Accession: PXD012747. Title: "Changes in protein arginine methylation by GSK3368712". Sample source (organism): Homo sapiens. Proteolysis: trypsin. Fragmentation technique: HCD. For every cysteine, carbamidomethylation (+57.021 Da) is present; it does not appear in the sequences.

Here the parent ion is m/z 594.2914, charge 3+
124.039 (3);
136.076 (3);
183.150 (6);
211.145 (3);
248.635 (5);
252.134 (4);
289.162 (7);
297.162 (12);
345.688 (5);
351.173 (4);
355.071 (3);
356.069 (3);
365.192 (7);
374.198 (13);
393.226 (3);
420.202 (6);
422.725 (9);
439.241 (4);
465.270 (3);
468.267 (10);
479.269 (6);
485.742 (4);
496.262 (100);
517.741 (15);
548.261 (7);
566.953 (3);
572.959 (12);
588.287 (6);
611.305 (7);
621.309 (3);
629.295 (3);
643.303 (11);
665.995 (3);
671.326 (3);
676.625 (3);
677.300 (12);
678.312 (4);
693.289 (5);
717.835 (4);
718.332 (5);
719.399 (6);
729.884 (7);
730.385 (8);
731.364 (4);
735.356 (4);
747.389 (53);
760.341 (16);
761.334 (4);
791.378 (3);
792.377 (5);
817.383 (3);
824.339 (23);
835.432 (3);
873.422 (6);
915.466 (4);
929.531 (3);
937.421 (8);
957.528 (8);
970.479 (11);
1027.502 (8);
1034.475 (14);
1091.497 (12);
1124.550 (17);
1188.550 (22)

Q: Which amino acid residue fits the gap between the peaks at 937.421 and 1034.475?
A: The residue matching the gap of 97.054 is proline (P), residue mass 97.053.

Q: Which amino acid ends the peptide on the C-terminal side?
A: Arginine, R.

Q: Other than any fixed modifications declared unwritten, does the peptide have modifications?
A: Reportable modification: yes; methylation on R1 and oxidation on M12.

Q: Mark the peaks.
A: 289.16 is y3 +GGR, 420.20 is y4 +M, 548.26 is y5 +Q, 677.30 is y6 +E, 824.34 is y7 +M[Oxidation], 937.42 is y8 +L, 1034.48 is y9 +P, 517.74 is y9(2+), 1091.50 is y10 +G, 1188.55 is y11 +P, 643.30 is y12(2+) +P, 439.24 is b5, 496.26 is b6 +G, 248.64 is b6(2+), 297.16 is b7(2+) +P, 345.69 is b8(2+) +P, 747.39 is b9 +G, 374.20 is b9(2+), 422.73 is b10(2+) +P, 957.53 is b11 +L, 479.27 is b11(2+), 760.34 is y7-CH4SO, 873.42 is y8-CH4SO, 970.48 is y9-CH4SO, 485.74 is y9-CH4SO(2+), 1027.50 is y10-CH4SO, 1124.55 is y11-CH4SO, 611.31 is y12-CH4SO(2+), 365.19 is b4-NH3, 468.27 is a6, 719.40 is a9, 929.53 is a11, 572.96 is prec-CH4SO(3+), 588.29 is prec-H2O(3+), 183.15 is internal-PL-CO, 211.15 is internal-PL, 252.13 is internal-GPP

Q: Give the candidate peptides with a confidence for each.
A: R[Methyl]GGPGGPPGPLM[Oxidation]EQMGGR, firm

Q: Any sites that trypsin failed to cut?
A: Missed sites: 0.